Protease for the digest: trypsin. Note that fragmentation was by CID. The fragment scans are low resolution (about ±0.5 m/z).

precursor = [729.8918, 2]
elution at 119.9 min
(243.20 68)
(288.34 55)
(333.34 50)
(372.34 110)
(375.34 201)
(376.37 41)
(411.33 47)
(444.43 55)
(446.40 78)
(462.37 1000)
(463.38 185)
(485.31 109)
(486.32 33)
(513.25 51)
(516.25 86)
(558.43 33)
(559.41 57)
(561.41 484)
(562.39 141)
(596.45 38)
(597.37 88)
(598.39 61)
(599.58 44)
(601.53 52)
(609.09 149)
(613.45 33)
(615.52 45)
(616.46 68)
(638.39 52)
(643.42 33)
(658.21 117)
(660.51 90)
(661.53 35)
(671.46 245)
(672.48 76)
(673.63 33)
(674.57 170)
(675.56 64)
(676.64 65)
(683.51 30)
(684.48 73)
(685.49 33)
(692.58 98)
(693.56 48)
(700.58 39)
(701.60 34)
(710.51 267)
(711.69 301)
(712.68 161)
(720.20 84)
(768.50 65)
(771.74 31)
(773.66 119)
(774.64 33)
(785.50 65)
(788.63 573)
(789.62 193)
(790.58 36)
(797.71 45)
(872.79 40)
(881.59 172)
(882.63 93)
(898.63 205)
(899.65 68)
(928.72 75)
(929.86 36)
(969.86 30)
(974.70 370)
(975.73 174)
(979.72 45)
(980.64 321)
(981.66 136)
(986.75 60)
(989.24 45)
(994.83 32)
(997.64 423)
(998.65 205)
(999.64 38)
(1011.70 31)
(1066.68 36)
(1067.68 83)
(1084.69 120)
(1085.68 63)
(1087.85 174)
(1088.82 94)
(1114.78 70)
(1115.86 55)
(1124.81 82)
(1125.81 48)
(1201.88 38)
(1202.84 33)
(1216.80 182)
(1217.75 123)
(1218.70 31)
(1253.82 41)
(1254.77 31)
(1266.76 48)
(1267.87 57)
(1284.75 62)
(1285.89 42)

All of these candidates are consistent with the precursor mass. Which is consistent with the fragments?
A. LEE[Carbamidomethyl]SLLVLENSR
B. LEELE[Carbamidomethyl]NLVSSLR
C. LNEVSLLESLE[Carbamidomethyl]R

Answer B: LEELE[Carbamidomethyl]NLVSSLR.

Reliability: fairly high
Peak labels: 462.37 [y4]; 788.63 [y7]; 561.41 [y5]; 997.64 [b8]; 974.70 [y8]; 980.64 [b8-NH3]; 671.46 [b5]; 898.63 [b7]; 998.65 [b8 13C]; 375.34 [y3]; 789.62 [y7 13C]; 463.38 [y4 13C]; 1216.80 [y10]; 975.73 [y8 13C]; 1087.85 [y9]; 881.59 [b7-NH3]; 674.57 [y6]; 609.09 [y10²⁺]; 562.39 [y5 13C]; 981.66 [b8-NH3 13C]; 1217.75 [y10 13C]; 1084.69 [b9]; 372.34 [b3]; 485.31 [b4]; 1088.82 [y9 13C]; 882.63 [b7-NH3 13C]; 1067.68 [b9-NH3]; 672.48 [b5 13C]; 243.20 [b2]; 899.65 [b7 13C]; 768.50 [b6-NH3]; 785.50 [b6]; 675.56 [y6 13C]; 1085.68 [b9 13C]; 1284.75 [b11]; 1267.87 [b11-NH3]; 444.43 [y4-H2O]; 288.34 [y2]; 1266.76 [b11-H2O]; 979.72 [b8-H2O]; 1285.89 [b11 13C]; 376.37 [y3 13C]; 1066.68 [b9-H2O]; 486.32 [b4 13C]; 643.42 [a5]